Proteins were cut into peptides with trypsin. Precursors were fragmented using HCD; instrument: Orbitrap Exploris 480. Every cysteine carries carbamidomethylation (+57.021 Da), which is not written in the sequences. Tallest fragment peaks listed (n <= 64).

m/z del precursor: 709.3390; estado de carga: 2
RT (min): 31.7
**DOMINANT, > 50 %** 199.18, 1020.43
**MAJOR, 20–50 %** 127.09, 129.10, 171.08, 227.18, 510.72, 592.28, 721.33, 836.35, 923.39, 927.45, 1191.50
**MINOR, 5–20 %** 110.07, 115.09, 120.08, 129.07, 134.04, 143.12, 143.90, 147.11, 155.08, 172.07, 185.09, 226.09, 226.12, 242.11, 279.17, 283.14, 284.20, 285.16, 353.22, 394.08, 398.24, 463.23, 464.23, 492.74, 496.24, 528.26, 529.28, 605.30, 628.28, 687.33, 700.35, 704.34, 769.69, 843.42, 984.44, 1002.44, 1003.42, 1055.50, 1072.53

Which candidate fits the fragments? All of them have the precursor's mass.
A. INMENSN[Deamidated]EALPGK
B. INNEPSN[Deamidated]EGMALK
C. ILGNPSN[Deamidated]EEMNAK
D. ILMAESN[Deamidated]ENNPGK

C, which is ILGNPSN[Deamidated]EEMNAK. How many b and y ions does each candidate match? 1 for A, 1 for B, 12 for C and 4 for D.

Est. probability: 0.98
What each peak is:
129.10 y1-H2O
147.11 y1
172.07 int. GN
185.09 int. PS
199.18 a2
227.18 b2
284.20 b3
285.16 int. LGN
398.24 b4
463.23 y4
510.72 y9^2
592.28 y5
721.33 y6
836.35 y7
923.39 y8
1002.44 y9-H2O
1003.42 y9-NH3
1020.43 y9
1191.50 y11